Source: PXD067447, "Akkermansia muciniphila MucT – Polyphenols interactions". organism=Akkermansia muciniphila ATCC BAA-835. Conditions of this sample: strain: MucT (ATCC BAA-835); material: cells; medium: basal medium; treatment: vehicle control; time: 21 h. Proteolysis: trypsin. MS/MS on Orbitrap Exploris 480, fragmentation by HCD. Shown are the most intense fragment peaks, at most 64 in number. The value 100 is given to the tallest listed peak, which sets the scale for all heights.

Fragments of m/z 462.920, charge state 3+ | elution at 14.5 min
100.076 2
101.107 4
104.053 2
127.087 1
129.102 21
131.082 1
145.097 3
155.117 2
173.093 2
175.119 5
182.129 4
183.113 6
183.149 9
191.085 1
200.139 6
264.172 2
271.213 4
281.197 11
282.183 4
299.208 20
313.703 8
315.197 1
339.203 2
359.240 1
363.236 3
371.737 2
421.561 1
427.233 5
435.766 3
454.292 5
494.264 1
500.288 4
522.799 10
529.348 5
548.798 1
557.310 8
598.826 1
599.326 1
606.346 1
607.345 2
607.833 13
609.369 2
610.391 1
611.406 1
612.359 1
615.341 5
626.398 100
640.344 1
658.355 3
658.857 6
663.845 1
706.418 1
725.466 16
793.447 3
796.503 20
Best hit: ATTNEQLGALGRR, high, 90%
Calculated monoisotopic mass: 1385.7375 Da | Matched intensity: 14% | Backbone bonds with an ion: 8 of 12 | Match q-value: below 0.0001 | Organism: Akkermansia muciniphila | Residues the ladder does not order: G8-R12
Peak labels:
* 607.833 = y11++
* 557.310 = y10++
* 175.119 = y1
* 500.288 = y9++
* 145.097 = a2
* 435.766 = y8++
* 658.355 = y12++
* 371.737 = y7++
* 173.093 = b2
* 315.197 = y6++
* 599.326 = y11-NH3++
* 598.826 = y11-H2O++
* 548.798 = y10-NH3++
* 612.359 = y6-NH3
Probably co-isolated: KAVPGIAIR (2+, m/z 462.80): b2 200.139, b3 299.208, y3 359.240, y5 529.348, y6 626.398, y7 725.466, y8 796.503